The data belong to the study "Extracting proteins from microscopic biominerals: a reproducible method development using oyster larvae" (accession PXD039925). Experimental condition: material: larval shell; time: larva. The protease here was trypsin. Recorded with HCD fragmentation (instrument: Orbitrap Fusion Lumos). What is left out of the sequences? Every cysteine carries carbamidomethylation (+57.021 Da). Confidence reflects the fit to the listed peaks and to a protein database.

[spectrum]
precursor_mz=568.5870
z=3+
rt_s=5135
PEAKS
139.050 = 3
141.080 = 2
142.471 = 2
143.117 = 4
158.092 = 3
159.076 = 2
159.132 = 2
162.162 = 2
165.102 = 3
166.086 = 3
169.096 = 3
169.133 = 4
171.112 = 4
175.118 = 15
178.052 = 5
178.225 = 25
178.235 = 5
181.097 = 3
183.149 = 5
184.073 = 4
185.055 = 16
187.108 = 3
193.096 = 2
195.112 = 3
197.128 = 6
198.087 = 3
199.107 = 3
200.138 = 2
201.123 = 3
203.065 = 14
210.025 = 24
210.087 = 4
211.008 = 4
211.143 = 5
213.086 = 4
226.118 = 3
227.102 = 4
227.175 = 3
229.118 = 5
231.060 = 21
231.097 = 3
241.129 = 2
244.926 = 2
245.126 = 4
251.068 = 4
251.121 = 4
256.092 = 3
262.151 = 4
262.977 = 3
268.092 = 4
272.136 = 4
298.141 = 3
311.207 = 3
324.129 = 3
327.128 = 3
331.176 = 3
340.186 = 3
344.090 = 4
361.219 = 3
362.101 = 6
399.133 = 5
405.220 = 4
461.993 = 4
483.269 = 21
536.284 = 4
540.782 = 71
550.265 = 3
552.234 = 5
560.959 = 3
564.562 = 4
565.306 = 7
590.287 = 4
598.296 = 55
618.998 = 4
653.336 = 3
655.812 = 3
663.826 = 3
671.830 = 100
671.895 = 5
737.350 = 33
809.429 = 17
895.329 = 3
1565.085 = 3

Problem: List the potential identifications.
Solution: {"DDMFDDRPFGFVSR": "99%"}

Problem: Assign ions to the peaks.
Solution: y1+ = 175.118, y2+ = 262.151, y3+ = 361.219, y5+ = 565.306, y7+ = 809.429, y7++ = 405.220, y8++ = 483.269, y9++ = 540.782, y10++ = 598.296, y11++ = 671.830, y12++ = 737.350, b2+ = 231.060, b3+ = 362.101, b7+ = 895.329, y1-NH3+ = 158.092, y2-NH3+ = 245.126, b3-H2O+ = 344.090, a2+ = 203.065, int. VS-H2O = 169.096, int. VS = 187.108, int. DR = 272.136